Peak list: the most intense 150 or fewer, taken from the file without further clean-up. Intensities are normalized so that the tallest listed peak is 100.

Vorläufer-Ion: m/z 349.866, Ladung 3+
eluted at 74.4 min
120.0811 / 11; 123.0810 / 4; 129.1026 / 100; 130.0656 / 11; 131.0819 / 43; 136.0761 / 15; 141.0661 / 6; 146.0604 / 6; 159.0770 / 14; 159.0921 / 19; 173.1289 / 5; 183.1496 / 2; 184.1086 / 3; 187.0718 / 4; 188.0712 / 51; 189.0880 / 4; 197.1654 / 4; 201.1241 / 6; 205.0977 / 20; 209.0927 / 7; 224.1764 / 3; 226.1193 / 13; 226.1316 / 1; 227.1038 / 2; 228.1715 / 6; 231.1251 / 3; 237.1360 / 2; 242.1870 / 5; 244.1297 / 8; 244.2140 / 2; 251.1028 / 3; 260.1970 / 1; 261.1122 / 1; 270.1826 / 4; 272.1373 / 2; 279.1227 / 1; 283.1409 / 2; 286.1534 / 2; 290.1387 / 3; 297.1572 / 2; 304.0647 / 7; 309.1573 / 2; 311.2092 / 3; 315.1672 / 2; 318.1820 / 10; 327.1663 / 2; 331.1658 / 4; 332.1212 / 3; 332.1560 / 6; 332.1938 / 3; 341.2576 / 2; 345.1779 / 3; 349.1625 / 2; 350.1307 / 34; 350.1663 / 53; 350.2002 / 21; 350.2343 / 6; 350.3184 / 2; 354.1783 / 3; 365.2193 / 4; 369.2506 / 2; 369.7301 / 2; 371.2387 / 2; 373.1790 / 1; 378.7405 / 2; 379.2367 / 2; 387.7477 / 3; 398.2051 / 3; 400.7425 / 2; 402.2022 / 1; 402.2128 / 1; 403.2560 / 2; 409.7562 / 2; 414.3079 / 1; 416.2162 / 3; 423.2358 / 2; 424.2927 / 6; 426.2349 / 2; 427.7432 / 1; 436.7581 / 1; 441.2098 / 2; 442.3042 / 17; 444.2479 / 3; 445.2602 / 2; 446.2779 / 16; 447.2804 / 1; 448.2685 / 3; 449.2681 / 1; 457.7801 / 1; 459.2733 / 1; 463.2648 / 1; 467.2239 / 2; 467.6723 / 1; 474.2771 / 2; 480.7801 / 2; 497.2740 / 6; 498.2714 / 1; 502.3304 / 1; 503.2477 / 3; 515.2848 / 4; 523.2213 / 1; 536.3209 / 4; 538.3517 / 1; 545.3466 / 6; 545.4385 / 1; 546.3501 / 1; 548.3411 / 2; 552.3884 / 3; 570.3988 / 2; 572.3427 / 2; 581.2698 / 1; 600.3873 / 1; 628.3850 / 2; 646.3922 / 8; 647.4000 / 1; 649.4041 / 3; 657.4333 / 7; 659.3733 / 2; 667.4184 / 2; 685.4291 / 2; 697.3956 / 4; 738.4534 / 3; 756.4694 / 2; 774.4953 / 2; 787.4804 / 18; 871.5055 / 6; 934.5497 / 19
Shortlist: {"SADKTVKLW": "secure, 99%"}
Elemental formula: C48H78N12O14 | Calculated monoisotopic mass: 1046.5760 Da | From protein: Phospholipase A-2-activating protein (PLAA, Q9Y263) | Residues: 170-178
Annotation:
131.08 → a2
141.07 → b2-H2O
159.08 → b2
159.09 → imm. W
205.10 → y1
315.17 → int(ADK)
318.18 → y2
327.17 → int(DKT-H2O)
341.26 → int(VKL)
345.18 → int(DKT)
378.74 → y6-H2O^2
379.24 → y6-NH3^2
387.75 → y6^2
402.20 → b4
416.22 → int(ADKT)
442.30 → int(TVKL)
444.25 → int(DKTV)
445.26 → y7^2
446.28 → y3
447.28 → y3 13C
480.78 → y8^2
503.25 → b5
545.35 → y4
546.35 → y4 13C
628.39 → y5-H2O
646.39 → y5
647.40 → y5 13C
774.50 → y6
871.51 → y7-H2O

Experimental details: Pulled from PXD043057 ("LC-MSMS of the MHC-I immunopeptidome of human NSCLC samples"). Biological source: Homo sapiens. Conditions of this sample: material: lung tumor tissue; clinical group: non-small cell lung carcinoma; extract: MHC class I immunoprecipitation (W6/32), eluted peptides. There was no protease digestion in this experiment. MS/MS acquired on orbitrap.